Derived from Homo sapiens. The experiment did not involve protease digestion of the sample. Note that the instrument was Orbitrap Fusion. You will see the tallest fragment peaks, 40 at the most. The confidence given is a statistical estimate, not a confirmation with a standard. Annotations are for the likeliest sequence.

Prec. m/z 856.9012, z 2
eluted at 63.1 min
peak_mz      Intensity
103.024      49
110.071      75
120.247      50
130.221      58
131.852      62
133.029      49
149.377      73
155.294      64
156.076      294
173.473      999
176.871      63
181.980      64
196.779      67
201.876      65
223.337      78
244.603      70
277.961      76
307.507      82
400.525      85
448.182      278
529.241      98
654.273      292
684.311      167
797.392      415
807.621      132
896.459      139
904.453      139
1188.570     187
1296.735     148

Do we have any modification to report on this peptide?
Yes, it bears cyclisation to pyroglutamate on the N-terminus.

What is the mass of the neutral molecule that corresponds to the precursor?
By the relation M = (m/z − 1.00728) × 2, M is 1711.788 Da.

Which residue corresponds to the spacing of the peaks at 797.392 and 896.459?
The match is valine (V): gap 99.067, residue mass 99.068.

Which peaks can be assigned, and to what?
156.076	y(1)
448.182	y(3)
684.311	y(5)
797.392	y(6)
896.459	y(7)
1188.570	y(9)
654.273	b(6)
529.241	y(4)-H2O
110.071	H immonium

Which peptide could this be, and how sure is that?
[Gln->pyro-Glu]-QPSTQEYVLHVYEH
Conf.: 99%
Next best: none

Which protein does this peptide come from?
SLAM family member 7 (SLAMF7, Q9NQ25), residues 114 to 127.

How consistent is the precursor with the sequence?
Theory gives m/z 856.8994; the error is then +2.1 ppm.